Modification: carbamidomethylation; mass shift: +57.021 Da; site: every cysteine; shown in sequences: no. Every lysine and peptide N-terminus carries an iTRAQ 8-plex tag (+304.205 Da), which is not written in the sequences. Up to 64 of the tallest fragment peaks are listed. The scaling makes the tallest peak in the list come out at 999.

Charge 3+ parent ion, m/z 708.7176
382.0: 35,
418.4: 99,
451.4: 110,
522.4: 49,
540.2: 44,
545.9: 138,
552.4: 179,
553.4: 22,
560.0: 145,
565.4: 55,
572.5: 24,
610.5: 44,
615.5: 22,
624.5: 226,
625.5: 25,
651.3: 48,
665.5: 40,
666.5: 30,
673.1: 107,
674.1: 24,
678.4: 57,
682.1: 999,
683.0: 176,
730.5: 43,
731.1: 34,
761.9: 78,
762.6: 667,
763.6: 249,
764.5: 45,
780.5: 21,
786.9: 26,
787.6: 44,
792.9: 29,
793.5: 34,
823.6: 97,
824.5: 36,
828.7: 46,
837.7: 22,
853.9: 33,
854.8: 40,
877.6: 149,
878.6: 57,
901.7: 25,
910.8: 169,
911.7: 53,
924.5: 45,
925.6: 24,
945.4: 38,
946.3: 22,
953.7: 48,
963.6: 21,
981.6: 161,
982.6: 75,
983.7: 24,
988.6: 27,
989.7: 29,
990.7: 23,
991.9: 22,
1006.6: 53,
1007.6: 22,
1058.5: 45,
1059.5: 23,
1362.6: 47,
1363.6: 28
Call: LFEETGHEDPITK
Est. probability: 0.99
PTMs: only the fixed ones | Formula: C81[13C]14H150N22[15N]2O30 | Error: -2.4 ppm | Share of listed intensity explained: 68% | Backbone bonds with an ion: 11 of 12 | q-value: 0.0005 | Protein: Prolyl endopeptidase-like (Prepl, Q5HZA6) | Observed mass: 2123.131 Da
Peak annotations:
mz,ion
682.1,b9++
762.6,y4
763.6,y4 iso1
624.5,b8++
552.4,y2
981.6,b6
877.6,y5
560.0,b7++
451.4,y1
673.1,b9-H2O++
418.4,b1
823.6,b4
982.6,b6 iso1
878.6,y5 iso1
565.4,b2
1006.6,y6
924.5,b5
730.5,b10++
665.5,y3
824.5,b4 iso1
572.5,y7++
925.6,b5 iso1
837.7,b12++
1007.6,y6 iso1
553.4,y2 iso1
963.6,b6-H2O
780.5,y11++

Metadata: The sample under study is from Rattus rattus. The sample: material: INS-1E insulinoma cells; strain: INS-1E. Proteolysis: trypsin. Acquisition details: instrument LTQ Orbitrap Velos, fragmentation CID. The fragment scans are low resolution (about ±0.5 m/z).